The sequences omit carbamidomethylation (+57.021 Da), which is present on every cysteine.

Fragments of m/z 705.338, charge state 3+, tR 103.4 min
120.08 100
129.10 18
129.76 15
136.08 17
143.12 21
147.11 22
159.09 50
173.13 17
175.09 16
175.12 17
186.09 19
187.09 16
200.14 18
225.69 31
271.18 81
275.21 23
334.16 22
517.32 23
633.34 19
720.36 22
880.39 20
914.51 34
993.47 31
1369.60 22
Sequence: AGGLFWLDNFLCSNEDKK - 90%
Modified residues: only the fixed ones
Molecular formula: C95H140N24O29S
Calculated mass: 2112.9939 Da
Explained intensity: 52%
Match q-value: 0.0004
Order taken from the database: A1-G3, L4-L7, D8-F10, S13-D16
Interpreted peaks: 147.11 y1+; 275.21 y2+; 720.36 y6+; 880.39 y7+; 993.47 y8+; 1369.60 y11+; 186.09 b3+; 129.10 y1-H2O+; 334.16 FW internal; 120.08 imm. F; 159.09 imm. W

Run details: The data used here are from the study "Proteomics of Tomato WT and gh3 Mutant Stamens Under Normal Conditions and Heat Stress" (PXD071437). The analysed material came from Solanum lycopersicum. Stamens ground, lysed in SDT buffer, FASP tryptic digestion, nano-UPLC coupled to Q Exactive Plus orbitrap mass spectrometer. Cleavage enzyme: trypsin.